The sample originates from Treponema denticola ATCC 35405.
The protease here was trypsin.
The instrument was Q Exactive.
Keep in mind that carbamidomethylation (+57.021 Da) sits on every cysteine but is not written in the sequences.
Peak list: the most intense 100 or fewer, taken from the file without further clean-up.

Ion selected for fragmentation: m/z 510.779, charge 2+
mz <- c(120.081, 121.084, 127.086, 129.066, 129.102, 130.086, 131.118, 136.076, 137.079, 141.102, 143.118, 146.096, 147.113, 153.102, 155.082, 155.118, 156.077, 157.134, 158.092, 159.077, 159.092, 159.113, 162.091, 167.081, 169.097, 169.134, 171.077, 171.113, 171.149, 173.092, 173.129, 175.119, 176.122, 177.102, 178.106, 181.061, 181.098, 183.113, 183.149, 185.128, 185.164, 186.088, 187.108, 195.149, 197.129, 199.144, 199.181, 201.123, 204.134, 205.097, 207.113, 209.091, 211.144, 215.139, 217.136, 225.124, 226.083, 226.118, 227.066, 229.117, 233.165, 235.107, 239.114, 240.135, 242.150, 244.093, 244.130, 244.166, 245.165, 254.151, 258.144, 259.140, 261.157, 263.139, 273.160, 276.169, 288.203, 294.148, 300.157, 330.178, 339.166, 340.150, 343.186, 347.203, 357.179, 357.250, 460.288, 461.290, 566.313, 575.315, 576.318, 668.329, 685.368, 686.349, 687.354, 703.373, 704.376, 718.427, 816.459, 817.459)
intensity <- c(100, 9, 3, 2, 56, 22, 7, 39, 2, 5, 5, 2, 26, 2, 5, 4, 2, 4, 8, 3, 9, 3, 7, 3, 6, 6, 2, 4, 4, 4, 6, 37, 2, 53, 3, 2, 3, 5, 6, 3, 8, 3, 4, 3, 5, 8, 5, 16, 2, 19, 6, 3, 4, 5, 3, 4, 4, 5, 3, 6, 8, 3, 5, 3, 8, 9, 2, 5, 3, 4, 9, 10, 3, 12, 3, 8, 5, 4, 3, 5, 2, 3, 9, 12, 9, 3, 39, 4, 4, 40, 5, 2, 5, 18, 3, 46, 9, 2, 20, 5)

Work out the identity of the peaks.
175.119: y1 +R | 276.169: y2 +T | 347.203: y3 +A | 460.288: y4 +L | 575.315: y5 +D | 703.373: y6 +Q | 816.459: y7 +I | 205.097: b2 +GF | 158.092: y1-NH3 | 259.140: y2-NH3 | 330.178: y3-NH3 | 685.368: y6-H2O | 686.349: y6-NH3 | 343.186: y6-H2O²⁺ | 177.102: a2 | 155.082: int AT-H2O | 157.134: int LA-CO | 173.092: int AT | 185.128: int LA | 201.123: int DL-CO | 229.117: int DL | 242.150: int IQ | 244.093: int QD | 300.157: int DLA | 357.179: int IQD | 120.081: imm. F | 121.084: imm. F 13C | 176.122: y1 13C | 178.106: a2 13C | 461.290: y4 13C | 576.318: y5 13C | 687.354: y6-NH3 13C | 704.376: y6 13C | 817.459: y7 13C

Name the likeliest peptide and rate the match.
GFIQDLATR
Chance of being right: 99%